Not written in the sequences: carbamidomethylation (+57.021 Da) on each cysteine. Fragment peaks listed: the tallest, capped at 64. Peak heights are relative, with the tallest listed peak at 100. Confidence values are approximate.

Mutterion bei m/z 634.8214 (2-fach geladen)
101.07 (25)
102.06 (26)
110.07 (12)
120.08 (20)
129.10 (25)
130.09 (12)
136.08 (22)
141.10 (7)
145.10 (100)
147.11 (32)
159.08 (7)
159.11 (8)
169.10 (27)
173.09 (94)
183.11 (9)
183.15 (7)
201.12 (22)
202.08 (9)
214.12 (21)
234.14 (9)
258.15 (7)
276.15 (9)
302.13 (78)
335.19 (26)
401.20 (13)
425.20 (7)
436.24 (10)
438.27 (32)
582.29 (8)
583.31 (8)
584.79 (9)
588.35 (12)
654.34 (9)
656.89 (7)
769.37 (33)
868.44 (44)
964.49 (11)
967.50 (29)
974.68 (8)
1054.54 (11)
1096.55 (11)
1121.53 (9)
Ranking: {"TAEVVDAFTTSK": "99%"}
Elemental formula: C55H89N13O21
Monoisotopic mass: 1267.6296 Da
Precursor error: -1.1 ppm
Matched intensity: 65%
Backbone bonds with an ion: 10 of 11
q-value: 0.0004
Ions assigned: 147.11 is y1 | 234.14 is y2 | 335.19 is y3 | 436.24 is y4 | 583.31 is y5 | 654.34 is y6 | 769.37 is y7 | 868.44 is y8 | 967.50 is y9 | 1096.55 is y10 | 173.09 is b2 | 302.13 is b3 | 401.20 is b4 | 129.10 is y1-H2O | 130.09 is y1-NH3 | 145.10 is a2 | 102.06 is imm E | 120.08 is imm F

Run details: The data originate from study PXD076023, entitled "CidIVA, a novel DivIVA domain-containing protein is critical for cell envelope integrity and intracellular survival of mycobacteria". The peptides come from proteins digested with trypsin. The fragmentation method was HCD, and the measurements were made on orbitrap.